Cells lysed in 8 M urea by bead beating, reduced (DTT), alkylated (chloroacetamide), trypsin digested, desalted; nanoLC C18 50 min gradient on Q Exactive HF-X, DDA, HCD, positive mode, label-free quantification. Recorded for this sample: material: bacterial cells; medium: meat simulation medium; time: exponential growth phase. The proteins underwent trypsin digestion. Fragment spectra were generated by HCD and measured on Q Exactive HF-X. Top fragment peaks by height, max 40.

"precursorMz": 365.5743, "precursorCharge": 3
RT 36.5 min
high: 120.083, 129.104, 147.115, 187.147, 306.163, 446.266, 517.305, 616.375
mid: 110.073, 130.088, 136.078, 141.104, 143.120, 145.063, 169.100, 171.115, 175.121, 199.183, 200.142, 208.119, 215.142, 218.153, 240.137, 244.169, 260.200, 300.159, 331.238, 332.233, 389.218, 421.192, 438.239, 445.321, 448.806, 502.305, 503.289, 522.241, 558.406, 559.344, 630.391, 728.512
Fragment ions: 129.104 = y1-H2O+, 130.088 = y1-NH3+, 147.115 = y1+, 171.115 = a2+, 332.233 = y2+, 438.239 = b5+, 445.321 = y3+, 448.806 = y8++, 558.406 = y4+, 728.512 = y6+
Candidates:
1. TPPAAVLLK(cam)K | strong, 90%
PTMs: carbamidomethylation on K9; Molecular formula: C51H91N13O13; Calculated mass: 1093.6859 Da; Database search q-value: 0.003; Order not shown by the fragments: T1-P2, P3-A4